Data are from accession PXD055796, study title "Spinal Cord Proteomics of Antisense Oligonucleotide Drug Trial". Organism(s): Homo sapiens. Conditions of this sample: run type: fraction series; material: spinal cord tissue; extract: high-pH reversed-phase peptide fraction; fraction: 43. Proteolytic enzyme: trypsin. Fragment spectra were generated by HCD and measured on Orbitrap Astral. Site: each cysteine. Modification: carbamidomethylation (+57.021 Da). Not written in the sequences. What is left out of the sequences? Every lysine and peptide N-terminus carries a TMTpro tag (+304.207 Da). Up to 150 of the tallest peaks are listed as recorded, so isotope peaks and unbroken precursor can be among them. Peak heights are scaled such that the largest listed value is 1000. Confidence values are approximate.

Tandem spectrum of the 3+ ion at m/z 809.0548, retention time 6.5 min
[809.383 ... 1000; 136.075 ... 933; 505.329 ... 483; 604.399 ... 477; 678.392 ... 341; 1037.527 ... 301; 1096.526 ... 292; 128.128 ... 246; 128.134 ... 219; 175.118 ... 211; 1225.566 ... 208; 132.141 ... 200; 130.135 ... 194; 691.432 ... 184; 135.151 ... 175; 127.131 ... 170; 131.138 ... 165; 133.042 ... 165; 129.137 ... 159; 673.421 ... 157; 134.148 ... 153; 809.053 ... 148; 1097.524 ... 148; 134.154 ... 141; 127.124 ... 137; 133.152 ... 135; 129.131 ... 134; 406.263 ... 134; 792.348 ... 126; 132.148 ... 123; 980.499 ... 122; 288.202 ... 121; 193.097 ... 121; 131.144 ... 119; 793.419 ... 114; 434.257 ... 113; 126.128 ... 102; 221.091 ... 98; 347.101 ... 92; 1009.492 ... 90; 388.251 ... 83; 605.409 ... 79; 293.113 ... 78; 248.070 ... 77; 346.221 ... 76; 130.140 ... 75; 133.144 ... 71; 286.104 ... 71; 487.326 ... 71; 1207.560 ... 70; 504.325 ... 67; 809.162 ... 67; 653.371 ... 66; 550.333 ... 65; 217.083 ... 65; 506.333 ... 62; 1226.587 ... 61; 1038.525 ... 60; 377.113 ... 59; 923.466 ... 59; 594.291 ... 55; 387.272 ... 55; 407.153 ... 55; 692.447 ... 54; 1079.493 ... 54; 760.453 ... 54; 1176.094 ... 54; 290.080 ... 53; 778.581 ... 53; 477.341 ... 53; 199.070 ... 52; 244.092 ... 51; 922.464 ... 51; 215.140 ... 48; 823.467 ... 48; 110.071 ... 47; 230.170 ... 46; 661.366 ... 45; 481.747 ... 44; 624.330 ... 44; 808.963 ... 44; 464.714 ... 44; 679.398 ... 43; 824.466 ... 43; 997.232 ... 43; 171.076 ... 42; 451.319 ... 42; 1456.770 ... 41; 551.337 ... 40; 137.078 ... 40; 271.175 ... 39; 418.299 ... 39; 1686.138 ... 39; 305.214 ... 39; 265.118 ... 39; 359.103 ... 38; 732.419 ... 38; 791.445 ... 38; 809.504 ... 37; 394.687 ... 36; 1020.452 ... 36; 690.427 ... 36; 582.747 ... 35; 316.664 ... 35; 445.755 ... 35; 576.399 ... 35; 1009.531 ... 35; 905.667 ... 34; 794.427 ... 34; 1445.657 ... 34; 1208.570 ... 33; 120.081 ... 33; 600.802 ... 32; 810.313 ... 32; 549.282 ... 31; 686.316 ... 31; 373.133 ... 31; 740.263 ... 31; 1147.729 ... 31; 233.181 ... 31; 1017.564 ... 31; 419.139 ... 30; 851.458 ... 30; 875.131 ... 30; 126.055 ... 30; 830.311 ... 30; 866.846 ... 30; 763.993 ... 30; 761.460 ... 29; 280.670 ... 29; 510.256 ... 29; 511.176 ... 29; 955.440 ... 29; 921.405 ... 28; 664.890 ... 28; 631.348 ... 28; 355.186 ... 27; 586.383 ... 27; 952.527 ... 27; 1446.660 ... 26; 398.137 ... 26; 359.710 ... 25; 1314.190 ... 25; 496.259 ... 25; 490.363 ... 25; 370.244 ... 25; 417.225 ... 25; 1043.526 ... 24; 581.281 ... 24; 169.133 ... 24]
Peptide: TVVSCEGYESSEDQYVLR (confidence 0.99)
PTMs: only the fixed ones; Matched intensity: 71%; Cleavages seen: 17 of 17; From protein: Store-operated calcium entry-associated regulatory factor (SARAF, Q96BY9); Protein's organism: Homo sapiens; Precursor neutral mass: 2424.143 Da; Residues the ladder does not order: none
Peak assignments:
imm. Y 136.08
b2 505.33
b3 604.40
y5 678.39
b7 1037.53
y9 1096.53
reporter ion 128.13
reporter ion 128.13
y1 175.12
y10 1225.57
reporter ion 132.14
reporter ion 130.14
b4 691.43
reporter ion 135.15
reporter ion 127.13
reporter ion 131.14
imm. C(cam) 133.04
reporter ion 129.14
b4-H2O 673.42
reporter ion 134.15
precursor^3+ 809.05
y9 iso1 1097.52
reporter ion 134.15
reporter ion 127.12
reporter ion 133.15
reporter ion 129.13
b1 406.26
reporter ion 132.15
b6 980.50
y2 288.20
internal-GY-CO 193.10
reporter ion 131.14
y6 793.42
reporter ion 126.13
internal-GY 221.09
internal-CEG 347.10
y8 1009.49
internal-YE 293.11
internal-SC 248.07
reporter ion 130.14
reporter ion 133.14
b2-H2O 487.33
y10-H2O 1207.56
y4 550.33
internal-ES 217.08
b2 iso1 506.33
b7 iso1 1038.53
internal-SCE 377.11
y7 iso1 923.47
y3 387.27
internal-DQY 407.15
y9-NH3 1079.49
internal-CE 290.08
a2 477.34
internal-ES-H2O 199.07
internal-DQ 244.09
y7 922.46
a5 823.47
y5-NH3 661.37
y5 iso1 679.40
a5 iso1 824.47
y4 iso1 551.34
imm. Y iso1 137.08
y2-NH3 271.18
intact tag 305.21
internal-YE-CO 265.12
internal-SCE-H2O 359.10
a3 576.40
a7 1009.53
y6 iso1 794.43
y12 1445.66
y10-H2O iso1 1208.57
y11-NH3^2+ 686.32
internal-EDQ 373.13
internal-SSED 419.14
b5 851.46
b3-H2O 586.38
y12 iso1 1446.66
y3-NH3 370.24